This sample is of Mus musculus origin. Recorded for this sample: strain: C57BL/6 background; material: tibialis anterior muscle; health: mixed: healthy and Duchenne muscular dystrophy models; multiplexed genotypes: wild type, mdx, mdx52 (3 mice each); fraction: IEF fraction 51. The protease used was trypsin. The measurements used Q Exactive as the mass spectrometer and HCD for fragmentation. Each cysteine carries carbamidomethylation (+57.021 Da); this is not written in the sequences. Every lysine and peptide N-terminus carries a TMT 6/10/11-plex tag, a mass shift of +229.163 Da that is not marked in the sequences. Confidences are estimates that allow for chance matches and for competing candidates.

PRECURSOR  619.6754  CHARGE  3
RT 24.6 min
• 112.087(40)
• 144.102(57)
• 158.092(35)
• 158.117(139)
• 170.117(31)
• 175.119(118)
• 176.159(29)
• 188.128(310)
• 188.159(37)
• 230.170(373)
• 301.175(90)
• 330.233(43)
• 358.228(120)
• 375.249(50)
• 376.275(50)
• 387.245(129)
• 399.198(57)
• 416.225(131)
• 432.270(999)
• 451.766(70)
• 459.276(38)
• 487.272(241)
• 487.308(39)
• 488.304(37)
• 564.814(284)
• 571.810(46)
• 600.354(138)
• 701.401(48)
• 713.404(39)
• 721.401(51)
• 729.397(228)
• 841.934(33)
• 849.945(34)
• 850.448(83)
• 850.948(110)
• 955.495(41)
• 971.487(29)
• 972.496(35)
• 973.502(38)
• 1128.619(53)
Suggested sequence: QELEPEEKPGSR, near certain
Formula: C74[13C]8H135N19[15N]2O27; Precursor error: -0.1 ppm; Matched intensity: 50%; Bonds covered: 8 of 11; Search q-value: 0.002; Protein: A-kinase anchor protein 9 (Akap9, Q70FJ1); Position in protein: 3337-3348
Labelled peaks:
- y1 +R, 175.119
- y4 +PGS, 416.225
- y5^2+ +K, 387.245
- y6^2+ +E, 451.766
- y8 +PE, 1128.619
- y8^2+, 564.814
- b1 +Q, 358.228
- b2 +E, 487.272
- b3 +L, 600.354
- b4 +E, 729.397
- b6 +PE, 955.495
- b8^2+ +EK, 721.401
- y1-17, 158.092
- y4-17, 399.198
- a1, 330.233
- a2, 459.276
- a4, 701.401
- PEEK internal, 713.404
- immonium R-17, 112.087
- cleaved tag, 230.170